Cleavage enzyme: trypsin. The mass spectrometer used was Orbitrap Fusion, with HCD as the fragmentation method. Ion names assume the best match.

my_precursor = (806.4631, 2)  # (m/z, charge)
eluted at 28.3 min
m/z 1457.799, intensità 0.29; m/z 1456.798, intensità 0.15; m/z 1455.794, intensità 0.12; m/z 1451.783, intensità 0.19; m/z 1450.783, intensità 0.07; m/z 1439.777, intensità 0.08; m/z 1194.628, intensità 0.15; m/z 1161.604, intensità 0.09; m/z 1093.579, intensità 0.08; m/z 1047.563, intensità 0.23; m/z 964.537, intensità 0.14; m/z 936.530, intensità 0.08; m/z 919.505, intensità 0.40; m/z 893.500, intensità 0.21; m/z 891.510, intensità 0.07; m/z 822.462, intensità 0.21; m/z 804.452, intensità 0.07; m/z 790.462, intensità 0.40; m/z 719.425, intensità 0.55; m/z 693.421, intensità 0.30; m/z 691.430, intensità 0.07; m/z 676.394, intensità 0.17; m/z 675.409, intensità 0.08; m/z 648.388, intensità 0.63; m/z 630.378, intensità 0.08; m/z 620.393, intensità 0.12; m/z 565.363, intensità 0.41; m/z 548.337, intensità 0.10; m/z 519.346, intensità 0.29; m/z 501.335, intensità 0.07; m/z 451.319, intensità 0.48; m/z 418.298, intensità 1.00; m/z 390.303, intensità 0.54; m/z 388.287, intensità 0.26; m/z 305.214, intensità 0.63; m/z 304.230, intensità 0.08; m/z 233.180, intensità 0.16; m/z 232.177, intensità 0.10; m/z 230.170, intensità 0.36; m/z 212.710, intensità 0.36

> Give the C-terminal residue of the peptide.
Lysine, i.e. K.

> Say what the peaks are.
451.319 (y1 +K(+304.21)); 565.363 (y2 +N); 693.421 (y3 +Q); 822.462 (y4 +E); 893.500 (y5 +A); 964.537 (y6 +A); 1093.579 (y7 +E); 1194.628 (y8 +T); 418.298 (b1 +(+304.21)-L); 519.346 (b2 +T); 648.388 (b3 +E); 719.425 (b4 +A); 790.462 (b5 +A); 919.505 (b6 +E); 1047.563 (b7 +Q); 1161.604 (b8 +N); 548.337 (y2-NH3); 675.409 (y3-H2O); 676.394 (y3-NH3); 804.452 (y4-H2O); 501.335 (b2-H2O); 630.378 (b3-H2O); 390.303 (a1); 620.393 (a3); 691.430 (a4); 891.510 (a6); 305.214 (tag ion)

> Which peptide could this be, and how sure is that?
(+304.21)-LTEAAEQNK(+304.21)
Estimated confidence: 0.99